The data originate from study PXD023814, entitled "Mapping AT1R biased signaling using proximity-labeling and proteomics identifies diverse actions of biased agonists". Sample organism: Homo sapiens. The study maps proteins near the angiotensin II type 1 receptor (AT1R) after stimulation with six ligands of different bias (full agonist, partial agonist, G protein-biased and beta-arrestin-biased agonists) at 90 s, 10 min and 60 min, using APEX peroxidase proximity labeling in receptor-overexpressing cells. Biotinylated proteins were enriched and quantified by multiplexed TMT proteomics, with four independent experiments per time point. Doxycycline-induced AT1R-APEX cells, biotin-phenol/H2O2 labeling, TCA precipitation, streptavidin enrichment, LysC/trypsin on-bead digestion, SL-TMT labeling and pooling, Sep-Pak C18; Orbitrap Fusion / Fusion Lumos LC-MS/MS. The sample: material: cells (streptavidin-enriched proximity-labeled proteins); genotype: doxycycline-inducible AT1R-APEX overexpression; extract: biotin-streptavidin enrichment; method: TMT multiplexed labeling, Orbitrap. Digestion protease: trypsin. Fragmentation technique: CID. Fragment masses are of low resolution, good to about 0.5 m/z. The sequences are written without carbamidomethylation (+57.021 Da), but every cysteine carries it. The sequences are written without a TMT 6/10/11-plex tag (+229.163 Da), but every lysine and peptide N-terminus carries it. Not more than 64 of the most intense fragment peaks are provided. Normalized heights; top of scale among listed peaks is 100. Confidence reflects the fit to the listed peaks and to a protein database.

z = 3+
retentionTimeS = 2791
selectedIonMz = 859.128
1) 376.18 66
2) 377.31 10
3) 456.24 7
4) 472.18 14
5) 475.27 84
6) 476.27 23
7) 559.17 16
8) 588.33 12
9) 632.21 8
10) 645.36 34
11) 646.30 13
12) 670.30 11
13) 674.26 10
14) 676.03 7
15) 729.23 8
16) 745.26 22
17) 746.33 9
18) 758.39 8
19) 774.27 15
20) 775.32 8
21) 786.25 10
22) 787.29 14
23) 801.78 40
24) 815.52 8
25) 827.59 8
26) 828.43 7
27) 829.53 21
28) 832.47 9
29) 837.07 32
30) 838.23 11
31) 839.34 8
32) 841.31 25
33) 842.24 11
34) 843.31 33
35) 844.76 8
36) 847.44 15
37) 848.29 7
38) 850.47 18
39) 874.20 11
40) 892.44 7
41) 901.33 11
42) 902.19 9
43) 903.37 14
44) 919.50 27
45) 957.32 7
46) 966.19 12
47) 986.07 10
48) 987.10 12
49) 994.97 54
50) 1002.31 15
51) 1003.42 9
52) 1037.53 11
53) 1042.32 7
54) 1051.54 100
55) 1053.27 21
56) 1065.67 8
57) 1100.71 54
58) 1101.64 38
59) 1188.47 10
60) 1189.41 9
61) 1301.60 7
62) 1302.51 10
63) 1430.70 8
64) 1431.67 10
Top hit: LLDSESQWLENGAEEGIVK
ID confidence: very high
Calculated monoisotopic mass: 2574.3583 Da; Explained intensity: 49%; Backbone bonds with an ion: 13 of 18; Source protein: Palmitoyltransferase ZDHHC20 (ZDHHC20, Q5W0Z9); Organism: Homo sapiens; Measured neutral mass: 2574.362 Da
Marked peaks:
  376.18 y1
  475.27 y2
  588.33 y3
  645.36 y4
  774.27 y5
  903.37 y6
  456.24 b2
  874.20 b6
  1002.31 b7
  1188.47 b8
  1301.60 b9
  1430.70 b10
  801.78 b12++
  837.07 b13++
  901.33 b14++
  994.97 b16++
  1100.71 b18++
  892.44 b14-H2O++
  787.29 b5 or y12++
  377.31 y1 M+1
  476.27 y2 M+1
  646.30 y4 M+1
  775.32 y5 M+1
  1003.42 b7 M+1
  1189.41 b8 M+1